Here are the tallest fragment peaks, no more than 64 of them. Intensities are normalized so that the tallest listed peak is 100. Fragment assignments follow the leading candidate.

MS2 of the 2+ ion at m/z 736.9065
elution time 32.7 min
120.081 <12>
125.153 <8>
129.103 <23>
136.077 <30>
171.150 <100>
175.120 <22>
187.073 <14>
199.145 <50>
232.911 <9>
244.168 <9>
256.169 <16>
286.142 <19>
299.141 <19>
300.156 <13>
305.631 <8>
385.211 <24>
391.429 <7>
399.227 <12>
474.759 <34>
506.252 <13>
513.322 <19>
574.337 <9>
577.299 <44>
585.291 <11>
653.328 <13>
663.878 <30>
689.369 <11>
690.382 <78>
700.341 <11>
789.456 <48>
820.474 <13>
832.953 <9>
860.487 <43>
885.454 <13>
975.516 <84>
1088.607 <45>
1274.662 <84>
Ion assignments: 171.15 (a2) | 175.12 (y1) | 187.07 (internal GE) | 199.15 (b2) | 256.17 (b3) | 286.14 (internal VGE) | 300.16 (internal GEL) | 385.21 (b4) | 399.23 (internal VGEL) | 506.25 (y4) | 577.30 (y5) | 690.38 (y6) | 789.46 (y7) | 860.49 (y8) | 975.52 (y9) | 1088.61 (y10) | 1274.66 (y12)
Best match: VVGELDAVLAETTR
Match probability: 99%
Formula: C63H109N17O23
Monoisotopic mass: 1471.7882 Da
Precursor error: +6.9 ppm
Share of listed intensity explained: 70%
Bond coverage: 10 of 13
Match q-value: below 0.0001
Protein match: Chemotaxis protein (C3Y92_11460, A0A4P6HKU2)
Position in protein: 467-480
Precursor neutral mass: 1471.798 Da
Residues whose order the peaks leave open: E11-T13

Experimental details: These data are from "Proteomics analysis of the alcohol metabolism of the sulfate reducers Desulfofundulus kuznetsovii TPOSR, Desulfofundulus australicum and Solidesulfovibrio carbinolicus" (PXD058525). Proteolytic enzyme: trypsin. Spectra from Orbitrap Exploris 480, fragmentation method HCD.